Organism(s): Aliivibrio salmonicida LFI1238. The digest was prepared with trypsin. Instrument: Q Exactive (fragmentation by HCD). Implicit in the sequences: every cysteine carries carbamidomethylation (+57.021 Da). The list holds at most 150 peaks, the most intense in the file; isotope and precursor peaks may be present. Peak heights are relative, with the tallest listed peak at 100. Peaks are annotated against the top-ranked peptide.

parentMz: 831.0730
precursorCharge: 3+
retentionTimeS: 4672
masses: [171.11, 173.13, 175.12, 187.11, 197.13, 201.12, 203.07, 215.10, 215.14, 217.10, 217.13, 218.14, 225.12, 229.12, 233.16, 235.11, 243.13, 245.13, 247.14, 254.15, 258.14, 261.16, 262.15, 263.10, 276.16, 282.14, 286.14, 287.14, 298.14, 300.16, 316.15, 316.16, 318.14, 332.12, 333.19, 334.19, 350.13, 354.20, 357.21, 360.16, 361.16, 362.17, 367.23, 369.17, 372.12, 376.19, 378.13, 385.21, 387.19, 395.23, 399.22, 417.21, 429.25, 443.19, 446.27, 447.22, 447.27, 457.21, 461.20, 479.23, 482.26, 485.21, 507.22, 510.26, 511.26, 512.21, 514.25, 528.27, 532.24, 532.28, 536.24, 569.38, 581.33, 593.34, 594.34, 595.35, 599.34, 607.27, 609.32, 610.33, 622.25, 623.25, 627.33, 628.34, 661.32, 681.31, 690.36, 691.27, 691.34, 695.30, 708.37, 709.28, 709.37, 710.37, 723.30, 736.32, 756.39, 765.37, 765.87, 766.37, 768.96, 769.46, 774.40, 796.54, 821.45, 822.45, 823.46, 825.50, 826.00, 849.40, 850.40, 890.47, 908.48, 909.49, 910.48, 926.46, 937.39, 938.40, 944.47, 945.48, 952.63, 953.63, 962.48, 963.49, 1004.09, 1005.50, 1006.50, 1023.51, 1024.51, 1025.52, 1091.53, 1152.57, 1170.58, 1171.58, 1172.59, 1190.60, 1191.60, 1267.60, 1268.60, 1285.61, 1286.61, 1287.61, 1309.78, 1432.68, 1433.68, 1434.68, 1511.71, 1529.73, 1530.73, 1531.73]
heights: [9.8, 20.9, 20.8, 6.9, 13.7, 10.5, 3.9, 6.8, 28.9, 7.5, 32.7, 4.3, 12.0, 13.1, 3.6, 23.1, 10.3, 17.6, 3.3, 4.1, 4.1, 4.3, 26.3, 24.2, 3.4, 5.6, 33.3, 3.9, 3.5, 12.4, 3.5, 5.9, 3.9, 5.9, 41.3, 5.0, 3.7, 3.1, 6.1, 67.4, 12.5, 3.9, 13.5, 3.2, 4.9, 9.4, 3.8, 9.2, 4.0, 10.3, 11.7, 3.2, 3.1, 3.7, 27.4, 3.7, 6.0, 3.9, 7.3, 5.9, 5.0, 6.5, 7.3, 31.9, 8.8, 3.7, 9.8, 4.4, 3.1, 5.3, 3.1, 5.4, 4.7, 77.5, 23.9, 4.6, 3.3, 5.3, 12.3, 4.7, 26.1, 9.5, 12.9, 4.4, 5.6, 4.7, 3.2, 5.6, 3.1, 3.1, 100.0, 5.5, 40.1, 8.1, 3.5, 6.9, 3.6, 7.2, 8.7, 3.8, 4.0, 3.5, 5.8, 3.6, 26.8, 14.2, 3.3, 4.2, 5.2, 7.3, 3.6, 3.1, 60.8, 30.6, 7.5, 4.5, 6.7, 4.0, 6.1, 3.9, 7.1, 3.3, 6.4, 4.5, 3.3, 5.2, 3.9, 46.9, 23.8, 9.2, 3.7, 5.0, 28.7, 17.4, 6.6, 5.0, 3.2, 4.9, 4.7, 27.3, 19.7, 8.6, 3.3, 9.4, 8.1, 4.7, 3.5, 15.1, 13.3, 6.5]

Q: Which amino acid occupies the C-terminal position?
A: Residue: arginine (R).

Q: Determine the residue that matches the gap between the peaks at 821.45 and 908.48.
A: The spacing comes out at 87.03. That corresponds to serine (S), residue mass 87.03.

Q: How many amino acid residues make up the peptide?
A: Number of residues: 22.

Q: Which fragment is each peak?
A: 171.11 = int(IG), 173.13 = int(SI-CO), 175.12 = y1+, 187.11 = int(DV-CO), 201.12 = int(SI), 203.07 = int(DS), 215.10 = int(DV), 215.14 = a2+, 217.10 = int(FS-H2O), 217.13 = int(PF-CO), 218.14 = int(PF-CO) iso1, 225.12 = b2-H2O+, 229.12 = int(LD), 233.16 = int(FL-CO), 235.11 = int(FS), 243.13 = b2+, 245.13 = int(PF), 247.14 = int(VF), 261.16 = int(FL), 262.15 = y2+, 263.10 = int(FD), 282.14 = b3-H2O+, 286.14 = int(GLD), 287.14 = int(GLD) iso1, 298.14 = int(DSI-H2O), 300.16 = b3+, 316.15 = int(DSI), 316.16 = y3-NH3+, 332.12 = int(FDS-H2O), 333.19 = y3+, 334.19 = y3+ iso1, 350.13 = int(FDS), 360.16 = int(PFD), 361.16 = int(PFD) iso1, 362.17 = int(DVF), 376.19 = int(IDF), 378.13 = int(DFD), 385.21 = int(GLDV), 395.23 = b4-H2O+, 399.22 = int(IGLD), 429.25 = y4-NH3+, 446.27 = y4+, 447.22 = int(DFLA), 447.27 = y4+ iso1, 461.20 = int(TPFD), 507.22 = int(PFDF), 510.26 = b5-H2O+, 511.26 = b5-H2O+ iso1, 528.27 = b5+, 593.34 = y5+, 594.34 = y5+ iso1, 595.35 = y5+ iso2, 599.34 = a6+, 609.32 = b6-H2O+, 610.33 = b6-H2O+ iso1, 622.25 = int(PFDFD), 623.25 = int(PFDFD) iso1, 627.33 = b6+, 628.34 = b6+ iso1, 690.36 = y6-H2O+, 691.34 = y6-NH3+, 708.37 = y6+, 709.28 = int(PFDFDS), 709.37 = y6+ iso1, 710.37 = y6+ iso2, 756.39 = b7-H2O+, 765.37 = y13++, 765.87 = y13++ iso1, 766.37 = y13++ iso2, 774.40 = b7+, 821.45 = y7+, 822.45 = y7+ iso1, 823.46 = y7+ iso2, 890.47 = y8-H2O+, 908.48 = y8+, 909.49 = y8+ iso1, 910.48 = y8+ iso2, 944.47 = b9-H2O+, 945.48 = b9-H2O+ iso1, 962.48 = b9+, 963.49 = b9+ iso1, 1005.50 = y9-H2O+, 1006.50 = y9-H2O+ iso1, 1023.51 = y9+, 1024.51 = y9+ iso1, 1025.52 = y9+ iso2, 1152.57 = y10-H2O+, 1170.58 = y10+, 1171.58 = y10+ iso1, 1172.59 = y10+ iso2, 1267.60 = y11-H2O+, 1268.60 = y11-H2O+ iso1, 1285.61 = y11+, 1286.61 = y11+ iso1, 1287.61 = y11+ iso2, 1432.68 = y12+, 1433.68 = y12+ iso1, 1434.68 = y12+ iso2, 1511.71 = y13-H2O+, 1529.73 = y13+, 1530.73 = y13+ iso1, 1531.73 = y13+ iso2

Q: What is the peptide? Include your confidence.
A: EIGLDVFSTPFDFDSIDFLASR (confidence 0.99)

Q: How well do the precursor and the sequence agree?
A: Calculation gives m/z 831.0724, hence an error of +0.7 ppm.

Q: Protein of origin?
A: Sialic acid synthase NeuB (neuB, B6EHB9), residues 90 to 111.